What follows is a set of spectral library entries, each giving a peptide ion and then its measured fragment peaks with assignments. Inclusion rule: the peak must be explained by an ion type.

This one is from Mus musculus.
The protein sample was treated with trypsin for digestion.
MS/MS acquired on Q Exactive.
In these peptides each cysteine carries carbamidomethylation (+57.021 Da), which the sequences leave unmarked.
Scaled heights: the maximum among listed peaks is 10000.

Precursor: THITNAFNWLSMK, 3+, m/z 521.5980
120.081 [10000] <imm. F>
638.320 [6177] <b6>
239.112 [4934] <b2>
365.185 [4663] <y3>
778.385 [3904] <y6>
352.196 [3308] <b3>
478.267 [3213] <y4>
567.292 [2568] <b5>
664.348 [2563] <y5>
159.092 [2217] <imm. W>
147.113 [1824] <y1>
301.127 [1725] <NW internal>
273.135 [1663] <NW-28 internal>
278.153 [1436] <y2>
761.368 [1310] <y6-17>
129.102 [1126] <y1-18>
620.320 [1125] <b6-18>
621.305 [1117] <b6-17>
549.277 [1085] <b5-18>
453.247 [916] <b4>
414.214 [886] <NWL internal>
130.086 [817] <y1-17>
610.329 [807] <a6>
110.072 [657] <imm. H>
400.215 [645] <ITNA internal>
899.433 [643] <b8>
387.203 [612] <WLS internal>
435.240 [610] <b4-18>
369.189 [607] <WLS-18 internal>
785.393 [578] <b7>
262.118 [557] <FN internal>
460.257 [444] <y4-18>
925.452 [434] <y7>
550.266 [412] <b5-17>
223.157 [407] <HI-28 internal>
334.188 [395] <b3-18>
251.151 [380] <HI internal>
221.103 [360] <b2-18>
Est. probability: 99%

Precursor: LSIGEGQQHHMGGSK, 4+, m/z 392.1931
173.128 [10000] <a2>
626.776 [4919] <y12(2+)>
616.282 [3472] <y6>
348.187 [2891] <y4>
479.232 [2847] <y5>
533.750 [2573] <y10(2+)>
129.102 [2262] <y1-18>
753.340 [2244] <y7>
130.086 [1548] <y1-17>
147.113 [1482] <y1>
187.072 [1455] <GE internal>
201.123 [1403] <b2>
618.274 [1316] <y12-17(2+)>
159.077 [1149] <GE-28 internal>
598.270 [952] <y11(2+)>
617.780 [945] <y12-18(2+)>
864.372 [898] <y8-17>
881.400 [829] <y8>
110.072 [818] <imm. H>
432.691 [758] <y8-17(2+)>
525.231 [727] <y10-17(2+)>
291.167 [723] <y3>
234.144 [667] <y2>
589.265 [660] <y11-18(2+)>
186.088 [628] <GQ internal>
496.726 [612] <y9-17(2+)>
183.114 [508] <b2-18>
863.394 [504] <y8-18>
1066.493 [494] <y10>
377.178 [489] <y7(2+)>
269.108 [480] <HM internal>
432.200 [468] <y8-18(2+)>
496.233 [416] <y9-18(2+)>
216.136 [413] <y2-18>
Est. probability: 99%